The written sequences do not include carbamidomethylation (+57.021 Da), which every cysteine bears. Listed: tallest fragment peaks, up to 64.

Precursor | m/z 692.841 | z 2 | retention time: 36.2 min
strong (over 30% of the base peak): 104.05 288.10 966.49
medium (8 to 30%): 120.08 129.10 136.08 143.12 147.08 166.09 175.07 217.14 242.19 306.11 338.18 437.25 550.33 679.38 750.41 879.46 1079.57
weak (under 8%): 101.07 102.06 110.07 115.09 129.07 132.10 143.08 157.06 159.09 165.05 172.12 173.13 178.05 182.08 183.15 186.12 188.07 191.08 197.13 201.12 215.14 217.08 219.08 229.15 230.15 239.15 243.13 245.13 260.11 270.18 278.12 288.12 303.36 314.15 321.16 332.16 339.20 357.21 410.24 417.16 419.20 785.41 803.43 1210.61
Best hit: SSMLSEAEIVRY
Probability: 0.99
Other candidates: nothing close
Mods: none; Calculated monoisotopic mass: 1383.6704 Da; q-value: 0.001; Measured neutral mass: 1383.667 Da
Fragment ions: {"104.05": "imm(M)", "966.49": "y8", "288.10": "b3-H2O", "750.41": "y6", "217.14": "int(ML-CO)", "306.11": "b3", "879.46": "y7", "1079.57": "y9", "338.18": "y2", "550.33": "y4", "175.07": "b2", "679.38": "y5", "437.25": "y3", "136.08": "imm(Y)", "147.08": "a2", "201.12": "int(LS)", "278.12": "a3", "102.06": "imm(E)", "245.13": "int(ML)", "419.20": "b4", "173.13": "int(LS-CO)", "332.16": "int(SML)", "215.14": "int(EI-CO)", "219.08": "int(SM)", "191.08": "int(SM-CO)", "182.08": "y1", "217.08": "int(SE)", "1210.61": "y10", "243.13": "int(EI)", "321.16": "y2-NH3", "417.16": "int(SEAE)", "288.12": "int(SEA)", "314.15": "int(SML-H2O)", "157.06": "b2-H2O"}

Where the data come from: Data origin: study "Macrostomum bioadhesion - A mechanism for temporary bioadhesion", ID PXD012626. organism=Macrostomum lignano. The enzyme used for digestion was chymotrypsin. Fragment spectra were generated by HCD and measured on Q Exactive.